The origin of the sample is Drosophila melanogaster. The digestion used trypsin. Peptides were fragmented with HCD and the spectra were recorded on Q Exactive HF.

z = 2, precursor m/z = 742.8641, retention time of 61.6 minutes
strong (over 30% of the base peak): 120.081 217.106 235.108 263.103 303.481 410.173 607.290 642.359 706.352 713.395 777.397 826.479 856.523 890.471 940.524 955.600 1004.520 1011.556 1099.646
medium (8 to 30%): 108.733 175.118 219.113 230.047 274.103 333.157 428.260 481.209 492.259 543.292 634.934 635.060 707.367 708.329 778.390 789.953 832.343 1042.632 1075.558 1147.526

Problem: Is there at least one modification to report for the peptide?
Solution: Yes, report oxidation on M12.

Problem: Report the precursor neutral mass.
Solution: 1483.714 Da, found by subtracting 1.00728 from the m/z and multiplying the difference by 2.

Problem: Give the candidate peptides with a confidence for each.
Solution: {"DFFANLAVDAVM[+15.9949]R": "high"}

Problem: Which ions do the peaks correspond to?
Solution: y1 175.118; y4 492.259; y5 607.290; y6 706.352; y7 777.397; y8 890.471; y9 1004.520; y10 1075.558; b2 263.103; b3 410.173; b4 481.209; b6 708.329; y4-64 428.260; y5-64 543.292; y6-64 642.359; y7-64 713.395; y8-64 826.479; y9-64 940.524; y10-64 1011.556; a2 235.108; FA internal 219.113; FAN internal 333.157; imm F 120.081
Looks chimeric with: ASDLGSVVIQEVLR (2+, m/z 743.42): b3 274.103; y7 856.523; y8 955.600; y9 1042.632; y10 1099.646